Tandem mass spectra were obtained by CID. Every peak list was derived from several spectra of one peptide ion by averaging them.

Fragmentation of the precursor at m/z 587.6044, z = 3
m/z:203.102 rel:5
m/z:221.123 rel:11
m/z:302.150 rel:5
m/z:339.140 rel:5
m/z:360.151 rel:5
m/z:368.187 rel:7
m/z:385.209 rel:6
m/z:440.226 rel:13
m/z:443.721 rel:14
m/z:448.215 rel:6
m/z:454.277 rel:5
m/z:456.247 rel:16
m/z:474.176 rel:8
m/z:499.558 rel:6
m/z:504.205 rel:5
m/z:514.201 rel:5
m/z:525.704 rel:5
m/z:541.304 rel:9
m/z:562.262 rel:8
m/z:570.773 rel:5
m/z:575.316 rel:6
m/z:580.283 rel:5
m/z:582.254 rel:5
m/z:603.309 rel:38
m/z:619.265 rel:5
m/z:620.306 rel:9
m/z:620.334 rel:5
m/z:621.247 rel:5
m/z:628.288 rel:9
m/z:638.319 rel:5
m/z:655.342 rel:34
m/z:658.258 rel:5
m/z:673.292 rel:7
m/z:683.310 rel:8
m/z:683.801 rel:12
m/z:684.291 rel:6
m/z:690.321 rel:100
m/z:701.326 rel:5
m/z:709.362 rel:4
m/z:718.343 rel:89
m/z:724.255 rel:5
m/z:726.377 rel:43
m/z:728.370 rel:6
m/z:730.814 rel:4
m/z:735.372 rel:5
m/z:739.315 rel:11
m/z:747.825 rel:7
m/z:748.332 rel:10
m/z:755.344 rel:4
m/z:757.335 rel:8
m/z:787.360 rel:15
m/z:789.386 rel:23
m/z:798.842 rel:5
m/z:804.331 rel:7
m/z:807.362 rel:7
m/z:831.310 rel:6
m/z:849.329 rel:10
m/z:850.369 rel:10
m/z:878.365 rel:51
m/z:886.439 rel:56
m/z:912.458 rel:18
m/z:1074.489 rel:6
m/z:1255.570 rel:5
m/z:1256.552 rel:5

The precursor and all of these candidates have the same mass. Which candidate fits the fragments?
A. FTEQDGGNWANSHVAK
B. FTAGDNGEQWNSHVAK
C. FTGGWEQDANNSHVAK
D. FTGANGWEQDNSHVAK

Answer: A
Matched b and y ion counts: 11 for A, 4 for B, 5 for C and 4 for D.

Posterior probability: 99%
Explained peaks:
| m/z | ion |
|---|---|
| 221.12 | a2 |
| 339.14 | int NSH |
| 360.15 | b3-H2O |
| 448.22 | y8-NH3(2+) |
| 454.28 | y4 |
| 474.18 | int TEQD |
| 541.30 | y5 |
| 562.26 | y11-NH3(2+) |
| 570.77 | y11(2+) |
| 621.25 | b5 |
| 628.29 | y12(2+) |
| 638.32 | y6-NH3 |
| 655.34 | y6 |
| 683.31 | y13-H2O(2+) |
| 683.80 | y13-NH3(2+) |
| 684.29 | y13-NH3(2+) 13C |
| 709.36 | y7-NH3 |
| 726.38 | y7 |
| 747.83 | y14-H2O(2+) |
| 748.33 | y14-NH3(2+) |
| 798.84 | b15-H2O(2+) |
| 807.36 | y15(2+) |
| 831.31 | b8-H2O |
| 849.33 | b8 |
| 912.46 | y8 |
| 1255.57 | y12 |
| 1256.55 | y12 13C |